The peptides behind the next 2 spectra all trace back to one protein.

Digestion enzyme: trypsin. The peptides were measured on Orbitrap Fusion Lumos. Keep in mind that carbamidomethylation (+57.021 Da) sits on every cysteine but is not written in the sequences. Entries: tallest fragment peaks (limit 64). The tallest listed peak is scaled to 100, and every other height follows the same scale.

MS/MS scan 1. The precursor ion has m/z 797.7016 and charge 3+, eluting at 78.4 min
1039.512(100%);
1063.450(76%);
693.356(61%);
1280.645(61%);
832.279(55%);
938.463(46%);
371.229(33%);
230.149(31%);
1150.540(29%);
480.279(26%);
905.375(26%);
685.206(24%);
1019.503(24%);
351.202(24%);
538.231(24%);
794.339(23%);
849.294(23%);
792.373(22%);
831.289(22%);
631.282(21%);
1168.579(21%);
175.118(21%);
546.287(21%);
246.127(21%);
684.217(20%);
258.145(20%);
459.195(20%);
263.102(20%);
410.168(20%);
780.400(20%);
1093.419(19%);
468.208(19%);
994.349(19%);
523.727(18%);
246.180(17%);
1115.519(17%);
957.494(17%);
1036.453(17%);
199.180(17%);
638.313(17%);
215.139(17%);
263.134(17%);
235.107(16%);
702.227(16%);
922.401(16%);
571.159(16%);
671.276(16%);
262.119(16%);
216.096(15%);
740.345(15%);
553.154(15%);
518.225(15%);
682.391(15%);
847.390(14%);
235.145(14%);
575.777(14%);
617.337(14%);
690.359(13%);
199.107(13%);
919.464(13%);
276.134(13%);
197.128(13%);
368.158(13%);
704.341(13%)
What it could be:
#1 QGDDGDNFYVIQTGTYHAYVK [99%]
Fragment ions:
1039.512(100%) y9;
1063.450(76%) unknown;
693.356(61%) unknown;
1280.645(61%) y11;
832.279(55%) b8-NH3;
938.463(46%) y8;
371.229(33%) unknown;
230.149(31%) unknown;
1150.540(29%) y10-NH3;
480.279(26%) y4;
905.375(26%) unknown;
685.206(24%) b7-NH3;
1019.503(24%) unknown;
351.202(24%) unknown;
538.231(24%) unknown;
794.339(23%) unknown;
849.294(23%) b8;
792.373(22%) unknown;
831.289(22%) b8-H2O;
631.282(21%) unknown;
1168.579(21%) unknown;
175.118(21%) unknown;
546.287(21%) unknown;
246.127(21%) unknown;
684.217(20%) b7-H2O;
258.145(20%) unknown;
459.195(20%) internal GTYH;
263.102(20%) unknown;
410.168(20%) unknown;
780.400(20%) y6;
1093.419(19%) b10-H2O;
468.208(19%) unknown;
994.349(19%) b9-H2O;
523.727(18%) unknown;
246.180(17%) y2;
1115.519(17%) unknown;
957.494(17%) unknown;
1036.453(17%) unknown;
199.180(17%) unknown;
638.313(17%) unknown;
215.139(17%) unknown;
263.134(17%) unknown;
235.107(16%) unknown;
702.227(16%) b7;
922.401(16%) unknown;
571.159(16%) b6-NH3;
671.276(16%) unknown;
262.119(16%) unknown;
216.096(15%) unknown;
740.345(15%) unknown;
553.154(15%) unknown;
518.225(15%) unknown;
682.391(15%) unknown;
847.390(14%) unknown;
235.145(14%) unknown;
575.777(14%) y10-NH3(2+);
617.337(14%) y5;
690.359(13%) y12(2+);
199.107(13%) unknown;
919.464(13%) unknown;
276.134(13%) unknown;
197.128(13%) unknown;
368.158(13%) unknown;
704.341(13%) unknown

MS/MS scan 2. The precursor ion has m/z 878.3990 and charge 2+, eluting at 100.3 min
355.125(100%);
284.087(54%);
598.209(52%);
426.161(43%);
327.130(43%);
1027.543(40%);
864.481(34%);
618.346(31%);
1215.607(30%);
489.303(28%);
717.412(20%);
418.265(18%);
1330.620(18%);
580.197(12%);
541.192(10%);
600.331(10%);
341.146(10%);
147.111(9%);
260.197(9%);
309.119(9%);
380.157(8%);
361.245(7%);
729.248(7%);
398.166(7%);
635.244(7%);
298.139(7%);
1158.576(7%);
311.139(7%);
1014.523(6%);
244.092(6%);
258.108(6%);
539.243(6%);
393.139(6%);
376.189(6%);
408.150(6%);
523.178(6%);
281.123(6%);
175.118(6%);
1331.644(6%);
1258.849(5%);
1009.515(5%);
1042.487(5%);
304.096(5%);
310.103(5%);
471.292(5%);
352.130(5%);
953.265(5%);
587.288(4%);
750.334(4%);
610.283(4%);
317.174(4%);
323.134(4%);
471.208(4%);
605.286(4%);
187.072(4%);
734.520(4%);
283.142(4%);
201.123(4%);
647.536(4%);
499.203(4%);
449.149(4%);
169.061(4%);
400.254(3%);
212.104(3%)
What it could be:
#1 (-17.03)-QGDAADGMYFVEAGTIK [99%]
Fragment ions:
355.125(100%) b4;
284.087(54%) b3;
598.209(52%) b7;
426.161(43%) b5;
327.130(43%) a4;
1027.543(40%) y9;
864.481(34%) y8;
618.346(31%) y6;
1215.607(30%) y11;
489.303(28%) y5;
717.412(20%) y7;
418.265(18%) y4;
1330.620(18%) unknown;
580.197(12%) b7-H2O;
541.192(10%) b6;
600.331(10%) y6-H2O;
341.146(10%) unknown;
147.111(9%) y1;
260.197(9%) y2;
309.119(9%) unknown;
380.157(8%) unknown;
361.245(7%) y3;
729.248(7%) b8;
398.166(7%) a5;
635.244(7%) unknown;
298.139(7%) unknown;
1158.576(7%) y10;
311.139(7%) internal YF;
1014.523(6%) unknown;
244.092(6%) internal GDA;
258.108(6%) internal DAA;
539.243(6%) unknown;
393.139(6%) unknown;
376.189(6%) internal FVE;
408.150(6%) b5-H2O;
523.178(6%) b6-H2O;
281.123(6%) unknown;
175.118(6%) unknown;
1331.644(6%) unknown;
1258.849(5%) unknown;
1009.515(5%) unknown;
1042.487(5%) unknown;
304.096(5%) internal DGM;
310.103(5%) unknown;
471.292(5%) y5-H2O;
352.130(5%) internal GMY;
953.265(5%) unknown;
587.288(4%) unknown;
750.334(4%) unknown;
610.283(4%) unknown;
317.174(4%) unknown;
323.134(4%) unknown;
471.208(4%) unknown;
605.286(4%) unknown;
187.072(4%) internal DA;
734.520(4%) unknown;
283.142(4%) internal YF-CO;
201.123(4%) unknown;
647.536(4%) unknown;
499.203(4%) internal GMYF;
449.149(4%) unknown;
169.061(4%) b2;
400.254(3%) y4-H2O;
212.104(3%) unknown

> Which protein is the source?
cAMP-dependent protein kinase type II regulatory subunit (g.43130, A0A1B6ENV6, Cuerna arida).

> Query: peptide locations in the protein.
QGDDGDNFYVIQTGTYHAYVK (155-175), QGDAADGMYFVEAGTIK (278-294).

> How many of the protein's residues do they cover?
Residues covered: 38; residues in the protein: 383; coverage: 10%.